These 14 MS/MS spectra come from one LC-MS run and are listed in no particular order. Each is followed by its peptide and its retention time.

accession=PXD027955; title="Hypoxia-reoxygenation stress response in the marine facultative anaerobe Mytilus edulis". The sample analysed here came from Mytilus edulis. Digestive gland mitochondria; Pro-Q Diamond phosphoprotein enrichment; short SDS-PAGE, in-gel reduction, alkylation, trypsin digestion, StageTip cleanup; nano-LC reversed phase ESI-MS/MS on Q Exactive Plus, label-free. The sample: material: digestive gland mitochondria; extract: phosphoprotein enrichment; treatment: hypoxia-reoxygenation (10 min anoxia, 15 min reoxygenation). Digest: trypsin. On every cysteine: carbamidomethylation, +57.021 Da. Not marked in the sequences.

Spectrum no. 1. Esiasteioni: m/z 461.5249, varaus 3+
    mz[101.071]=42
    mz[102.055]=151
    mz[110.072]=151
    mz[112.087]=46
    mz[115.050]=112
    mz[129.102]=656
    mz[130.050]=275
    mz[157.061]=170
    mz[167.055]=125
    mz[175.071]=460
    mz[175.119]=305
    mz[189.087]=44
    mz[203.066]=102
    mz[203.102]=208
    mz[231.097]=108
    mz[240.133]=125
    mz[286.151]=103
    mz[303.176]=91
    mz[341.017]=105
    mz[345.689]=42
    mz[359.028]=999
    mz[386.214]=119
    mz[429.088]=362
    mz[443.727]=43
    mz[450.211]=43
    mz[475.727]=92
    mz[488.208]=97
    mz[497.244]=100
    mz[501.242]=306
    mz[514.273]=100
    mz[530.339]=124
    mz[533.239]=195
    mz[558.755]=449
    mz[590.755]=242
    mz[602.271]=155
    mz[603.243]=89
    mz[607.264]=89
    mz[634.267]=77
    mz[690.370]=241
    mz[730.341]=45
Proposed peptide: DSDDRTDQM[+15.9949]QR, 0.99
Annotated peaks: y1 175.119, y2 303.176, y3 450.211, y7++ 475.727, y8++ 533.239, y9++ 590.755, y10++ 634.267, b2 203.066, y2-NH3 286.151, y3-CH4SO 386.214, y4-CH4SO 514.273, y6-CH4SO 730.341, y7-CH4SO++ 443.727, y8-CH4SO++ 501.242, y9-CH4SO++ 558.755, y10-CH4SO++ 602.271, a2 175.071, internal DDRT 488.208, immonium Q 101.071, immonium R-NH3 112.087
Retention time: 11.3 min

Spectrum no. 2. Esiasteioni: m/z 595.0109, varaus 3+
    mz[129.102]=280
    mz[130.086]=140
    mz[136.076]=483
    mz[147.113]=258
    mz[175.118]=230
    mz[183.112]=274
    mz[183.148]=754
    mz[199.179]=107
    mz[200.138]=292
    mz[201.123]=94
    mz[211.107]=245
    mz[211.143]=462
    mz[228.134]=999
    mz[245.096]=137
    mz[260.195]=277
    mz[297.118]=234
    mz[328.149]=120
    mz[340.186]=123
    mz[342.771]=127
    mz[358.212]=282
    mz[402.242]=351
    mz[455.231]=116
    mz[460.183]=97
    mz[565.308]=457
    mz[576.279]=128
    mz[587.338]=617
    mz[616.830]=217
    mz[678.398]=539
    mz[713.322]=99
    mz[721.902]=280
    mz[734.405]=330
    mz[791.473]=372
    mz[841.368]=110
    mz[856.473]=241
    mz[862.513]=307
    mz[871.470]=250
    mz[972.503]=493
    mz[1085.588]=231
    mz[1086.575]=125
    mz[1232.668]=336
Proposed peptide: INLPIFLTHFPTEIK, 0.99
Annotated peaks: y1 147.113, y2 260.195, y5 587.338, y6 734.405, y7 871.470, y8 972.503, y9 1085.588, y10 1232.668, y10++ 616.830, y12++ 721.902, b2 228.134, y1-H2O 129.102, y1-NH3 130.086, b2-NH3 211.107, a2 200.138, internal LP-CO 183.148, internal LP 211.143, internal PTE 328.149, internal PIF 358.212
Retention time: 128.5 min

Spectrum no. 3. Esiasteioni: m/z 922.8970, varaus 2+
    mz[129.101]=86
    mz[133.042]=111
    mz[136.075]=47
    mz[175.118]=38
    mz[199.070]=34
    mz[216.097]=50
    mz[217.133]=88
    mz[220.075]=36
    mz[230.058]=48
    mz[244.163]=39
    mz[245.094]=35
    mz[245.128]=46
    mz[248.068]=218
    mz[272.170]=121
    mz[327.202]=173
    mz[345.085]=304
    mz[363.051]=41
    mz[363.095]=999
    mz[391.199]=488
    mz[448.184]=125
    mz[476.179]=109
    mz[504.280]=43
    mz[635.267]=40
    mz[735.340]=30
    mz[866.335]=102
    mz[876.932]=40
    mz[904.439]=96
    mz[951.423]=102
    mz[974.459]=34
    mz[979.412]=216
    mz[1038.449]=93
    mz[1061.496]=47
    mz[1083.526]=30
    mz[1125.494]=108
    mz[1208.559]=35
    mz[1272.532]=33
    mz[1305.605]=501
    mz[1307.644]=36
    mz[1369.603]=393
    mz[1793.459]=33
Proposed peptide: CSDLPFSSTDCALPM[+15.9949]K, 0.99
Annotated peaks: y3 391.199, y4 504.280, y6 735.340, y8 951.423, y9 1038.449, y10 1125.494, y12 1369.603, b2 248.068, b3 363.095, b4 476.179, y1-H2O 129.101, y3-CH4SO 327.202, y9-CH4SO 974.459, y11-CH4SO 1208.559, y12-CH4SO 1305.605, b2-H2O 230.058, b3-H2O 345.085, a1 133.042, a2 220.075, a4 448.184, internal PF-CO 217.133, internal PM[+15.9949] 245.094, internal PF 245.128, internal PFSSTD 635.267
Retention time: 86.7 min

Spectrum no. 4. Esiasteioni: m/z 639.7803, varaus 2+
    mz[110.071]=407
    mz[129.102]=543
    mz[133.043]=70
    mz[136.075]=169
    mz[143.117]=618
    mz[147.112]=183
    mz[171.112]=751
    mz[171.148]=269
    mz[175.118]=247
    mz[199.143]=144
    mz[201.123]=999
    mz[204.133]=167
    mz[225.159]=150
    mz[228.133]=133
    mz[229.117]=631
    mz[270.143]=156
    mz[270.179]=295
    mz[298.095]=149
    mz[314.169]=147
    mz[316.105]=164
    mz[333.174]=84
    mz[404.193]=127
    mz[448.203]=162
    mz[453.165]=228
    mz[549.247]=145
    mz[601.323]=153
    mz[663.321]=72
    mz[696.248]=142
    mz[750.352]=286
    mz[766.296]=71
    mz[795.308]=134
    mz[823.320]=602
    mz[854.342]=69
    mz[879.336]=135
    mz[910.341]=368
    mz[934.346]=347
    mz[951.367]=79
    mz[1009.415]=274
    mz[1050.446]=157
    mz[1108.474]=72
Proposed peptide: DIVQGGCTDEGK, 0.90
Annotated peaks: y1 147.112, y2 204.133, y3 333.174, y4 448.203, y5 549.247, y7 766.296, y8 823.320, y9 951.367, y10 1050.446, b2 229.117, y1-H2O 129.102, y9-NH3 934.346, a2 201.123, immonium C(cam) 133.043
Retention time: 35.1 min

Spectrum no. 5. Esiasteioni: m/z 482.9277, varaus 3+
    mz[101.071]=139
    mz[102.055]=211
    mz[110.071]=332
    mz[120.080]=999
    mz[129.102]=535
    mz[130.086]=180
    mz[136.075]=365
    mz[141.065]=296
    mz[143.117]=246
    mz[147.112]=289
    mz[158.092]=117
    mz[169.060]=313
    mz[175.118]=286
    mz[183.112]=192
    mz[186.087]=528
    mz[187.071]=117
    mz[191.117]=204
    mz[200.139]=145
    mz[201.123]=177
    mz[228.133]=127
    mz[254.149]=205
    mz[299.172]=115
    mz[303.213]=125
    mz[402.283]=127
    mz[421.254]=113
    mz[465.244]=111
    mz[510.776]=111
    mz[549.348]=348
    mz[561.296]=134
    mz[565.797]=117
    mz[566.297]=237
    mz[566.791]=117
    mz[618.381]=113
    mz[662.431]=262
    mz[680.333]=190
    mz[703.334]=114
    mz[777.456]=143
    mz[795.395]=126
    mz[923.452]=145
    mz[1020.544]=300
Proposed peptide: ANLQGGEDLFVRK, 0.99
Annotated peaks: y1 147.112, y2 303.213, y3 402.283, y4 549.348, y5 662.431, y6 777.456, y9 1020.544, y9++ 510.776, b2 186.087, b3 299.172, y1-H2O 129.102, y1-NH3 130.086, y10-H2O++ 565.797, y10-NH3++ 566.297, b2-NH3 169.060, a2 158.092, internal GE 187.071, internal NL-CO 200.139, internal NL 228.133, immonium Q 101.071, immonium E 102.055, immonium F 120.080
Retention time: 64.6 min

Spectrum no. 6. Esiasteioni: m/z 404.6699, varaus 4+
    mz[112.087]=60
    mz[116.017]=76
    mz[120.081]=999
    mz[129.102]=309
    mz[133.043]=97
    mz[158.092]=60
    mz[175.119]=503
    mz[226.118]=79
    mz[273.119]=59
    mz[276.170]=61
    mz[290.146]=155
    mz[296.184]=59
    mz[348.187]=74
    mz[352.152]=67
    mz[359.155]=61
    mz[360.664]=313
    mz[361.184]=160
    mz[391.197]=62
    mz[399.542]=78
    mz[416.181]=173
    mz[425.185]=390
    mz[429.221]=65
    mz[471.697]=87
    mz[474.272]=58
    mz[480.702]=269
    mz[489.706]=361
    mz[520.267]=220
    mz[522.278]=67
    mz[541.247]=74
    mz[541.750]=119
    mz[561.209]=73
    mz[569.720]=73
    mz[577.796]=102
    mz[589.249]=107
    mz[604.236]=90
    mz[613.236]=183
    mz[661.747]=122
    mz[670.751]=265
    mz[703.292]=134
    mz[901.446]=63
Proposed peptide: FKDSCEENCRDR, 0.98
Annotated peaks: y1 175.119, y2 290.146, y5++ 360.664, y6++ 425.185, y7++ 489.706, y8++ 569.720, y9++ 613.236, y10++ 670.751, b2 276.170, b3 391.197, y1-NH3 158.092, y2-NH3 273.119, y3-NH3 429.221, y4-NH3 589.249, y5-NH3 703.292, y5-NH3++ 352.152, y6-H2O++ 416.181, y7-H2O++ 480.702, y8-NH3++ 561.209, y9-H2O++ 604.236, y10-H2O++ 661.747, immonium R-NH3 112.087, immonium F 120.081, immonium C(cam) 133.043
Retention time: 11.8 min

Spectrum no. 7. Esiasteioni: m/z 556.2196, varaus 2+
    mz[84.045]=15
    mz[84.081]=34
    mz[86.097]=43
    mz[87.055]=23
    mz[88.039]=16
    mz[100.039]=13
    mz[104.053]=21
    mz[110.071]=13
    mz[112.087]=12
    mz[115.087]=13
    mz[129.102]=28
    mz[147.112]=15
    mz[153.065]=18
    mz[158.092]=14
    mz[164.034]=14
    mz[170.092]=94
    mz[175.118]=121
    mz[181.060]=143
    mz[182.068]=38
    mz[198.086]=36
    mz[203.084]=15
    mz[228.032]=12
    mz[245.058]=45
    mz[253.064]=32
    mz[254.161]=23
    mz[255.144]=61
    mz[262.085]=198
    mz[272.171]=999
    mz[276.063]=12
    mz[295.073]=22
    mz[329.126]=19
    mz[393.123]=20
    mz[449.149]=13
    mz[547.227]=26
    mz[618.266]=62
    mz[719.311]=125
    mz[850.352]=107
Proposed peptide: NM[+15.9949]MTACDPR, 0.99
Annotated peaks: y1 175.118, y2 272.171, y4 547.227, y5 618.266, y6 719.311, y7 850.352, b2 262.085, b3 393.123, y1-NH3 158.092, y2-H2O 254.161, y2-NH3 255.144, b2-CH4SO 198.086, b2-NH3 245.058, b3-CH4SO 329.126, a1 87.055, internal CD 276.063, immonium D 88.039, immonium M 104.053, immonium R-NH3 112.087
Retention time: 26.1 min

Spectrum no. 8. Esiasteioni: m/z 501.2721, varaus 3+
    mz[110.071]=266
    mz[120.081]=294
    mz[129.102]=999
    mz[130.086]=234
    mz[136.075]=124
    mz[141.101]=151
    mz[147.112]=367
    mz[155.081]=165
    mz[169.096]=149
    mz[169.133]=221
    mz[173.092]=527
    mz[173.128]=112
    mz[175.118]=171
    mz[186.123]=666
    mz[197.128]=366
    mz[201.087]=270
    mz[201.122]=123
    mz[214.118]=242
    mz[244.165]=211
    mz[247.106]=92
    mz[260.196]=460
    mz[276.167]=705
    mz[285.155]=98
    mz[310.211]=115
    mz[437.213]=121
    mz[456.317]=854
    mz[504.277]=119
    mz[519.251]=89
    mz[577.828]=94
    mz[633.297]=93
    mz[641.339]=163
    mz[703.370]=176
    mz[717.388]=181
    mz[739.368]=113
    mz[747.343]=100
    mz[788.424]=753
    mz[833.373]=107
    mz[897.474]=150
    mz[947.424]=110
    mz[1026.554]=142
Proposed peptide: AEFKGGQDNVPVLK, 0.99
Annotated peaks: y1 147.112, y2 260.196, y4 456.317, y10 1026.554, y11++ 577.828, b2 201.087, b8 833.373, b9 947.424, y1-H2O 129.102, y1-NH3 130.086, a2 173.092, internal PVL 310.211, immonium F 120.081
Retention time: 55.6 min

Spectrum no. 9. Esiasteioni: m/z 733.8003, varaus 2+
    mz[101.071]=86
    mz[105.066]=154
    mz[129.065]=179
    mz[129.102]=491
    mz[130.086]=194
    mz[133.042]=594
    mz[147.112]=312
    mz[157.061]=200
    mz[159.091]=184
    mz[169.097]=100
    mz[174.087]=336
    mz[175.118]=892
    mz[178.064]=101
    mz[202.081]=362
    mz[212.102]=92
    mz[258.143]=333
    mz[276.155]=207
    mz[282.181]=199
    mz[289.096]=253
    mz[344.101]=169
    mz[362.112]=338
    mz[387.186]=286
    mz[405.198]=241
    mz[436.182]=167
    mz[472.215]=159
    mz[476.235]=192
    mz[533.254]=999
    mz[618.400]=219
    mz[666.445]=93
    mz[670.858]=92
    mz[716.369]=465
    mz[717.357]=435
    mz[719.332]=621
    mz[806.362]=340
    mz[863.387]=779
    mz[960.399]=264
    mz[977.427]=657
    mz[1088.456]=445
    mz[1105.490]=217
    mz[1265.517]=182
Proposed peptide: NSCQNGSWGAEEK, 0.99
Annotated peaks: y1 147.112, y2 276.155, y3 405.198, y4 476.235, y5 533.254, y6 719.332, y7 806.362, y8 863.387, y9 977.427, y10 1105.490, y11 1265.517, b2 202.081, b3 362.112, y1-H2O 129.102, y1-NH3 130.086, y2-H2O 258.143, y3-H2O 387.186, y9-NH3 960.399, y10-NH3 1088.456, b3-H2O 344.101, a2 174.087, internal GA 129.065, internal CQ 289.096, immonium Q 101.071, immonium C(cam) 133.042, immonium W 159.091
Retention time: 27.6 min

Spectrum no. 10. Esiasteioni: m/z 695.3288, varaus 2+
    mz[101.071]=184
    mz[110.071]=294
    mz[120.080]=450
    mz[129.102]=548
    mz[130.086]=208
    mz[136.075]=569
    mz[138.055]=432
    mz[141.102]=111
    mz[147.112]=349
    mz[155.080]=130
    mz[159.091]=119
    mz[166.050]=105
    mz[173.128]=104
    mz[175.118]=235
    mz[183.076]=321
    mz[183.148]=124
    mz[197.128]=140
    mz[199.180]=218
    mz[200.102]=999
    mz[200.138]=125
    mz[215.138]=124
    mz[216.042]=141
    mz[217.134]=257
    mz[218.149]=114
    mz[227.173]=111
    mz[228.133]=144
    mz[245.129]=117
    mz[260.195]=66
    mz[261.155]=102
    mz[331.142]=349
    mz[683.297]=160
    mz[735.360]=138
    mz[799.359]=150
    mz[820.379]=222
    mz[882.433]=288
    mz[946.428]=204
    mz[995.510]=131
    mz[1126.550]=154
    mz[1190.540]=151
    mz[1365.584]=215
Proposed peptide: AQMIFNM[+15.9949]YDIK, 0.99
Annotated peaks: y1 147.112, y2 260.195, y6 799.359, y7 946.428, y9 1190.540, b2 200.102, b3 331.142, y1-H2O 129.102, y1-NH3 130.086, y6-CH4SO 735.360, y7-CH4SO 882.433, y8-CH4SO 995.510, y9-CH4SO 1126.550, b2-NH3 183.076, internal MI-CO 217.134, internal MI 245.129, internal IF 261.155, immonium Q 101.071, immonium F 120.080, immonium Y 136.075
Retention time: 85.5 min

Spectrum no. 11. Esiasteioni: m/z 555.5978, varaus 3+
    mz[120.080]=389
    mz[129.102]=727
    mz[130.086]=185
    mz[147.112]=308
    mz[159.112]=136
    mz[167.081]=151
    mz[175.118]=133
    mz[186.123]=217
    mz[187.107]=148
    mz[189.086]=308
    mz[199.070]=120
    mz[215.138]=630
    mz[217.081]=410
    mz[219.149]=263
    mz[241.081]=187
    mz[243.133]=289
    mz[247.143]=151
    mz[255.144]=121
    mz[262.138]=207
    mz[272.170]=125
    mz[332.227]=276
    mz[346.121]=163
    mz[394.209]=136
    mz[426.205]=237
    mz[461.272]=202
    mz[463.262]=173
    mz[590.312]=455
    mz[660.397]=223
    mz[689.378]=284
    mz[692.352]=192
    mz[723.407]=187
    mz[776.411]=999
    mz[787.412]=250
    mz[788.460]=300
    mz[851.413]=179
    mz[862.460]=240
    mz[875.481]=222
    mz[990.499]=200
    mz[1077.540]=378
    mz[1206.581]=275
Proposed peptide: LESEESDVSVEEGKK, 0.99
Annotated peaks: y1 147.112, y3 332.227, y4 461.272, y5 590.312, y6 689.378, y7 776.411, y8 875.481, y9 990.499, y10 1077.540, y11 1206.581, b2 243.133, y1-H2O 129.102, y1-NH3 130.086, a2 215.138, internal VS-CO 159.112, internal GK 186.123, internal VS 187.107, internal ES-CO 189.086, internal ES-H2O 199.070, internal ES 217.081, internal ESE 346.121
Retention time: 35.6 min

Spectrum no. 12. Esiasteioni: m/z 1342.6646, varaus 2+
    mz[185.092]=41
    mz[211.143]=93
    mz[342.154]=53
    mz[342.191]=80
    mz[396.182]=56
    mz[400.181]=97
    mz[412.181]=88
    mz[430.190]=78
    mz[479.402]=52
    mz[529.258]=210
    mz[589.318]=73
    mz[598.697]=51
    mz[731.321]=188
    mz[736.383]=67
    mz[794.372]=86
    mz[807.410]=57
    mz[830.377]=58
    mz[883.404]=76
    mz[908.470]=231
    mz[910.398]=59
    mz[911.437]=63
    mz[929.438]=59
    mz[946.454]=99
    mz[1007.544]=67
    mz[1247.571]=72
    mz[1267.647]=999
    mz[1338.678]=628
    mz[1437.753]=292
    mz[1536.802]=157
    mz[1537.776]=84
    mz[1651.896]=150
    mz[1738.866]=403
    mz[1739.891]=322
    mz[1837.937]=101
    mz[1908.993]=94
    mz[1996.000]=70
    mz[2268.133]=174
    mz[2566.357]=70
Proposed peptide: TGTSAPSSSAVSDVVAPYVTAFDDLVK, 0.99
Annotated peaks: y5 589.318, y6 736.383, y7 807.410, y8 908.470, y9 1007.544, y11 1267.647, y12 1338.678, y13 1437.753, y14 1536.802, y16 1738.866, y17 1837.937, y18 1908.993, y19 1996.000, b11 946.454, b14 1247.571, b5-H2O 400.181, internal PS 185.092, internal PSSSA 430.190, internal PSSSAV 529.258
Retention time: 148.6 min

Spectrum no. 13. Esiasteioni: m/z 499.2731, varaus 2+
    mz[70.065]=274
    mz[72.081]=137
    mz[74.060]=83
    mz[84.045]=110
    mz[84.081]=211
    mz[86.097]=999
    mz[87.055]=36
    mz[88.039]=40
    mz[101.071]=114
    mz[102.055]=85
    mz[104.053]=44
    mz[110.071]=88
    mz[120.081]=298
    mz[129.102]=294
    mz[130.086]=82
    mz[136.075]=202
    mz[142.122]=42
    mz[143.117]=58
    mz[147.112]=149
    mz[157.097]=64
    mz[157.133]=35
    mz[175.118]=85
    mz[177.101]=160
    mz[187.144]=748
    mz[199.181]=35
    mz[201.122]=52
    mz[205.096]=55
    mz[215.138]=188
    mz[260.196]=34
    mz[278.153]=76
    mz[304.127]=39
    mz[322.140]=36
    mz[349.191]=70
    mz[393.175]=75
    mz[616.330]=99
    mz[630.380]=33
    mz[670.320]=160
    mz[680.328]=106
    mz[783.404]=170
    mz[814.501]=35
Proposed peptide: TLIGTYAMK, 0.99
Annotated peaks: y1 147.112, y2 278.153, y3 349.191, y6 670.320, y7 783.404, b2 215.138, y1-H2O 129.102, y1-NH3 130.086, a1 74.060, a2 187.144, internal GTY-H2O 304.127, internal GTY 322.140, internal GTYA 393.175, immonium K-NH3 84.081, immonium L/I 86.097, immonium M 104.053, immonium Y 136.075
Retention time: 65.7 min

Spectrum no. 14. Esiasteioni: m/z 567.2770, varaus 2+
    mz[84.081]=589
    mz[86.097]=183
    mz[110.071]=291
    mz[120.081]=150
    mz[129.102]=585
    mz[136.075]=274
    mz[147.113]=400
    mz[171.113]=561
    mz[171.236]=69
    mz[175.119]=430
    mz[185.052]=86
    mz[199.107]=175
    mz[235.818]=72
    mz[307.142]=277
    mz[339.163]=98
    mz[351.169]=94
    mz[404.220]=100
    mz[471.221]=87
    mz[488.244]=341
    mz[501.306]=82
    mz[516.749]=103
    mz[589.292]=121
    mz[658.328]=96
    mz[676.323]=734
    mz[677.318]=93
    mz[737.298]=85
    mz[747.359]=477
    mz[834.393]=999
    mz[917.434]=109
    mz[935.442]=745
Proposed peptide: TPTSASTPSER, 0.99
Annotated peaks: y1 175.119, y4 488.244, y5 589.292, y6 676.323, y7 747.359, y8 834.393, y9 935.442, y10++ 516.749, b2 199.107, y4-NH3 471.221, y9-H2O 917.434, a2 171.113
Retention time: 14.7 min